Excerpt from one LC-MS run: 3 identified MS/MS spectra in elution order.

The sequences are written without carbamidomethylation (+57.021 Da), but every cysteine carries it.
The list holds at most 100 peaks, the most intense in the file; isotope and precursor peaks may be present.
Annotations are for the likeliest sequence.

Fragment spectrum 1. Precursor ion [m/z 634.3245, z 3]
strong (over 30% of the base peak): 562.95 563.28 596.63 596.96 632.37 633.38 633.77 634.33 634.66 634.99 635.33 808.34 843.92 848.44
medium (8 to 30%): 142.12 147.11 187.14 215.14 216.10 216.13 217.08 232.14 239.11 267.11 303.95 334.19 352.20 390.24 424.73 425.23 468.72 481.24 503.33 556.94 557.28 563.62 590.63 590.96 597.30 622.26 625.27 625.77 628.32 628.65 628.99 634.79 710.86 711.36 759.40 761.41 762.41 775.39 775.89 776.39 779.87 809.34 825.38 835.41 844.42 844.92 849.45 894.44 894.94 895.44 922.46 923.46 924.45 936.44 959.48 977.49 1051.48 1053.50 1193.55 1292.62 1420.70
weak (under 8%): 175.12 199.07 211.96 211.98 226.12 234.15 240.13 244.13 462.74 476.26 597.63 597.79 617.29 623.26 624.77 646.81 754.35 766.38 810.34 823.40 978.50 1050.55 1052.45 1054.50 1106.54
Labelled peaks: y1 at 147.11, a2 at 187.14, int(SE-H2O) at 199.07, b2 at 215.14, y2-H2O at 216.13, int(SE) at 217.08, y2 at 234.15, int(TH) at 239.11, int(HE) at 267.11, b3-H2O at 334.19, b3 at 352.20, y3 at 390.24, y7 2+ at 424.73, y7 2+ isotope at 425.23, b8 2+ at 462.74, b4 at 481.24, y4 at 503.33, y14 3+ at 562.95, y14 3+ isotope at 563.28, y14 3+ 2nd isotope at 563.62, y15 3+ at 596.63, y15 3+ isotope at 596.96, y15 3+ 2nd isotope at 597.30, y15 3+ 3rd isotope at 597.63, prec-H2O 3+ at 628.32, prec-NH3 3+ at 628.65, prec-NH3 3+ isotope at 628.99, y5 at 632.37, prec 3+ at 634.33, prec 3+ isotope at 634.66, prec 3+ 2nd isotope at 634.99, prec 3+ 3rd isotope at 635.33, y11 2+ at 646.81, y12 2+ at 710.86, y12 2+ isotope at 711.36, y6 at 761.41, y6 isotope at 762.41, y13-H2O 2+ at 766.38, y13 2+ at 775.39, y13 2+ isotope at 775.89, y13 2+ 2nd isotope at 776.39, y14-NH3 2+ at 835.41, y14 2+ at 843.92, y14 2+ isotope at 844.42, y14 2+ 2nd isotope at 844.92, y7 at 848.44, y7 isotope at 849.45, y15 2+ at 894.44, y15 2+ isotope at 894.94, y15 2+ 2nd isotope at 895.44, y8-H2O at 959.48, y8 at 977.49, y8 isotope at 978.50, b9 at 1053.50, b9 isotope at 1054.50, y9 at 1106.54, y10 at 1193.55, y11 at 1292.62, y12 at 1420.70
Interpretation: ITHEKVSEESEELRSK
Conf.: confident
Also possible: nothing close
Cleavages seen: 15 of 15 | Residues whose order the peaks leave open: none

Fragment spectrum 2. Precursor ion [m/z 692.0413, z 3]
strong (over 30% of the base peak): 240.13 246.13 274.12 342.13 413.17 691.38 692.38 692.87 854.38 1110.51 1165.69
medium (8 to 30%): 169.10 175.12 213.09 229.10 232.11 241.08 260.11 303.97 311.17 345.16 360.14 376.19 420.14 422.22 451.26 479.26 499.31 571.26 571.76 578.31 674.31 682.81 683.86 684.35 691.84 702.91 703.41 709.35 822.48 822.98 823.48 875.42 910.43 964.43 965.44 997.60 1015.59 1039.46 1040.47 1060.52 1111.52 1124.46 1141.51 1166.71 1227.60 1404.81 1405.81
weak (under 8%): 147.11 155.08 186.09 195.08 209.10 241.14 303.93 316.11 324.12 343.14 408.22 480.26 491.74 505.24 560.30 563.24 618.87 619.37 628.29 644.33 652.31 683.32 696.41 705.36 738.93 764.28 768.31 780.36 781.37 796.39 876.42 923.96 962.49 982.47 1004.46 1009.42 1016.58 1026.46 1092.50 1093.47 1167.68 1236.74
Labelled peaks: y1 at 147.11, int(APA) at 240.13, b2-H2O at 241.08, int(APA) isotope at 241.14, int(APAA) at 311.17, b3-H2O at 342.13, b3-H2O isotope at 343.14, b3 at 360.14, int(PAAPA) at 408.22, b4-H2O at 413.17, int(PAAPAA) at 479.26, int(PAAPAA) isotope at 480.26, y9 2+ at 499.31, y12 2+ at 618.87, y12 2+ isotope at 619.37, y14 2+ at 702.91, y14 2+ isotope at 703.41, y17 2+ at 822.48, y17 2+ isotope at 822.98, y17 2+ 2nd isotope at 823.48, y9 at 997.60, y11 at 1165.69, b14-H2O at 1227.60, y12 at 1236.74, y14 at 1404.81, y14 isotope at 1405.81
Interpretation: (ac)-SETAPAAPAAPAPAEKTPVKK
Conf.: fairly confident
Also possible: nothing close
Cleavages seen: 7 of 20 | Residues whose order the peaks leave open: S1-T3, P5-A7, P8-A9, P11-A12, P13-K20
Likely interfering peptide: CLAENSMGVSSTK (2+), giving b2 at 274.12, b3 at 345.16, y4 at 422.22, y6 at 578.31, y7 at 709.35, y9 at 910.43, y11 at 1110.51

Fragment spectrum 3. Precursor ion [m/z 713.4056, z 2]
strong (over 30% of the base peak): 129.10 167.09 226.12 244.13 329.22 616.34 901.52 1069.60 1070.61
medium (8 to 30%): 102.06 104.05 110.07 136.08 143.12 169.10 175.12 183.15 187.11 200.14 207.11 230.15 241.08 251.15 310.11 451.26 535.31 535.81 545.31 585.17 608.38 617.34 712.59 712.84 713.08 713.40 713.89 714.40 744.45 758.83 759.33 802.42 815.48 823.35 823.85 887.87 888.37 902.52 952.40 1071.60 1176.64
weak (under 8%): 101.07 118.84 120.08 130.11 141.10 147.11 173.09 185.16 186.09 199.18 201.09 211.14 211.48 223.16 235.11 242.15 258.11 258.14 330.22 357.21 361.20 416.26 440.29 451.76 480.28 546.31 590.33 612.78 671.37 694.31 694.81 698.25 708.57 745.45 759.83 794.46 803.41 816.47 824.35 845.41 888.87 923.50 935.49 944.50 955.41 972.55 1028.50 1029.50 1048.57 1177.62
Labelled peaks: immonium E at 102.06, y1-H2O at 129.10, y1-H2O isotope at 130.11, y1 at 147.11, b2-H2O at 169.10, b2 at 187.11, b3-H2O at 226.12, b3 at 244.13, y2-H2O at 258.14, a4 at 329.22, a4 isotope at 330.22, b4 at 357.21, int(PTLK) at 440.29, y7 2+ at 451.26, y7 2+ isotope at 451.76, int(PAPTL) at 480.28, y9 2+ at 535.31, y9 2+ isotope at 535.81, y4 at 590.33, int(PAPTLK) at 608.38, y7 at 901.52, y7 isotope at 902.52, y8 at 972.55, y9 at 1069.60, y9 isotope at 1070.61, y9 2nd isotope at 1071.60
Interpretation: VSGIPAPTLKWEK
Conf.: confident
Also possible: nothing close
Cleavages seen: 7 of 12 | Residues whose order the peaks leave open: V1-S2, P7-L9, K10-E12

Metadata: Biological source: Mus musculus. The digesting enzyme was trypsin. For these measurements the instrument was Q Exactive HF and fragmentation was done by HCD.